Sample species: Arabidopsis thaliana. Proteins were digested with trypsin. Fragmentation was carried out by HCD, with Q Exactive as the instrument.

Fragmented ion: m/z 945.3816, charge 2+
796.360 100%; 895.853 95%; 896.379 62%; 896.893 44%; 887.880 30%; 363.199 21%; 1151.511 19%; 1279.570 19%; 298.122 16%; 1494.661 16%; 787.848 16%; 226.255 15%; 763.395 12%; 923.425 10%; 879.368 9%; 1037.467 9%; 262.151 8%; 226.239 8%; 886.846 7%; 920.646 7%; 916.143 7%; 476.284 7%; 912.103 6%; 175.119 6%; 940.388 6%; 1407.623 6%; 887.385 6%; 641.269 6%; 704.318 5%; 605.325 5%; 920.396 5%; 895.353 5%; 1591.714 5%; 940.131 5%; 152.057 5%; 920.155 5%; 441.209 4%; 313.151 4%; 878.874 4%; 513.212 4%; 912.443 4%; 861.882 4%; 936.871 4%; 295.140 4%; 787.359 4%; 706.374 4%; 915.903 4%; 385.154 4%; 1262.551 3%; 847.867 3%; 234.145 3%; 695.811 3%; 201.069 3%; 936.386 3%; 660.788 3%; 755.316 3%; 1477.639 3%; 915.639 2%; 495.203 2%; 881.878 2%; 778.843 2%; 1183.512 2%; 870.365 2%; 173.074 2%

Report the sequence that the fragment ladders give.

Taking the precursor at m/z 945.3816 with its charge of 2+, we get a neutral mass of 1888.749 Da.

Start at 19.018 (water plus a proton) and follow the y series from the C-terminus:
y1 175.119: +156.101 = R
y2 262.151: +87.032 = S
y3 363.199: +101.048 = T
y4 476.284: +113.085 = L/I
y5 605.325: +129.041 = E
y6 706.374: +101.049 = T
y7 763.395: +57.021 = G
y8 923.425: +160.030 = C(+57.02)
y9 1037.467: +114.042 = N
y10 1151.511: +114.044 = N
y11 1279.570: +128.059 = Q
y12 1407.623: +128.053 = Q
y13 1494.661: +87.038 = S
y14 1591.714: +97.053 = P
End of the y ladder to MH+: 298.04 = an open gap

That gives [298.04 Da]PSQQNNC[Carbamidomethyl]GTELTSR; these steps do not settle the rest. L stands for leucine or isoleucine, which have the same mass.

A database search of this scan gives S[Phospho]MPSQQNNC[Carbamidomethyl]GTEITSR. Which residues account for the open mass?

S[Phospho]M accounts for the 298.04 gap (calc. 298.039).
Peptide mass: 1888.744 Da (calculated).

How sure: near certain, 99%
Interpreted peaks: y1 = 175.119; y2 = 262.151; y3 = 363.199; y4 = 476.284; y5 = 605.325; y6 = 706.374; y7 = 763.395; y8 = 923.425; y9 = 1037.467; y10 = 1151.511; y11 = 1279.570; y12 = 1407.623; y12(2+) = 704.318; y13 = 1494.661; y14 = 1591.714; y14(2+) = 796.360; y15(2+) = 861.882; y11-NH3 = 1262.551; y12-NH3(2+) = 695.811; y13-NH3 = 1477.639; y14-H2O(2+) = 787.359; y14-NH3(2+) = 787.848; b2-H3PO4 = 201.069; b3-H3PO4 = 298.122; b4-H3PO4 = 385.154; b5-H3PO4 = 513.212; b6-H3PO4 = 641.269; b7-H3PO4 = 755.316; precursor-NH3(2+) = 936.871; PSQ-H2O internal = 295.140; PSQ internal = 313.151; PSQQ internal = 441.209